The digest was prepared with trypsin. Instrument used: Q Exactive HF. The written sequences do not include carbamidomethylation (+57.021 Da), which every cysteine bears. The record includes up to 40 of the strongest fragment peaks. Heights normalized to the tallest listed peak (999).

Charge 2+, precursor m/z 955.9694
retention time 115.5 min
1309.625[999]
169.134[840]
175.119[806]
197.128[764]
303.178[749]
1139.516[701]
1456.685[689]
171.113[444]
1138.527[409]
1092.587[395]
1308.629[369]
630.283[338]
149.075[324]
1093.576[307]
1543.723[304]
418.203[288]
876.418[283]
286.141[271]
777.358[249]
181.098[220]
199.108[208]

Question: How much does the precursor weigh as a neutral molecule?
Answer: The expression (m/z − 1.00728) × 2 evaluates to 1909.924 Da.

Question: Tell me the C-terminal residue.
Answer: Arginine (R).

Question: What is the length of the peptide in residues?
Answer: Length: 18 residues.

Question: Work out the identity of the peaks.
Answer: {"y1": 175.12, "y3": 303.18, "y4": 418.20, "y6": 630.28, "y7": 777.36, "y8": 876.42, "y10": 1138.53, "y12": 1308.63, "b2": 171.11, "int(PTS)": 286.14}

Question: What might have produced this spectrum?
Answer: LGPTSFGIFDVFPDDAGR (high, 99%)

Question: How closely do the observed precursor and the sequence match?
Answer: The calculated m/z comes out at 955.9678, for an error of +1.7 ppm.